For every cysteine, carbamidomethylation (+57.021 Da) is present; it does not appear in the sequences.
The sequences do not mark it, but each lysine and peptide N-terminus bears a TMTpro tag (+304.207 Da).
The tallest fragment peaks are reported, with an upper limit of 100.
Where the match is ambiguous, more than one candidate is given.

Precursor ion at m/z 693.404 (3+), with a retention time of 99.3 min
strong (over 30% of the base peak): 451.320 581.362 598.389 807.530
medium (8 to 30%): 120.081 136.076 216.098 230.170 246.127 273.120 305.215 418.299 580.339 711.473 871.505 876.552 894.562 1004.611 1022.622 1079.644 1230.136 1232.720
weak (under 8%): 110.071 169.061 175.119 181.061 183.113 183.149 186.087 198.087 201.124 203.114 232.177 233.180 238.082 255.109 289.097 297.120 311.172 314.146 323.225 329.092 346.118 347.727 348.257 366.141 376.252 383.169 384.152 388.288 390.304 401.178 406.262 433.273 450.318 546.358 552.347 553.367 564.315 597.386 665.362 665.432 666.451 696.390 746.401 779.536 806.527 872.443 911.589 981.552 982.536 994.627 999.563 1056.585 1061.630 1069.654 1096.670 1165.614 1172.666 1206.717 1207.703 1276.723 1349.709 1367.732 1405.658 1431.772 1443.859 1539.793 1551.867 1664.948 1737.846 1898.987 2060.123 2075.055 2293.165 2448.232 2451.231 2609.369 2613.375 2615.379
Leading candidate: LYILSQGQCIFK 99%
Modified residues: only the fixed ones
Formula: C84[13C]14H158N18[15N]4O24S
Cleavages seen: 10 of 11
Source protein: ATP-binding cassette subfamily G member 4 (Abcg4, D3ZCM3)
Measured neutral mass: 2077.190 Da
Stretches of unproven order: none
Matched peaks:
  598.389 y2+
  807.530 b4+
  581.362 b2+
  451.320 y1+
  711.473 y3+
  894.562 b5+
  871.505 y4+
  418.299 b1+
  876.552 b5-H2O+
  1079.644 b7+
  120.081 immonium F
  1022.622 b6+
  216.098 internal SQ
  1004.611 b6-H2O+
  305.215 cleaved tag
  136.076 immonium Y
  273.120 internal SQG
  666.451 a3+
  186.087 internal QG
  1367.732 b9+
  255.109 internal SQG-H2O
  1056.585 y6+
  1207.703 b8+
  346.118 internal GQC
  390.304 a1+
  1061.630 b7-H2O+
  779.536 a4+
  553.367 a2+
  314.146 internal QGQ
  201.124 internal LS
  347.727 y3-NH3++
  401.178 internal SQGQ
  183.113 internal LS-H2O
  198.087 internal SQ-H2O
  982.536 y5-NH3+
  289.097 internal QC
  999.563 y5+
  994.627 a6+

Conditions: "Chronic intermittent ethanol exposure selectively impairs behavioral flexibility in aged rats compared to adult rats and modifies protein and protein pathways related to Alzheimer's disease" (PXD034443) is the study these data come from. The sample originates from Rattus norvegicus. Conditions of this sample: material: hippocampus; time: young adult (8 weeks old at start); tmt mix: ethanol gavage and water gavage rats; fraction: 2. Digested with trypsin. Instrument = Q Exactive HF.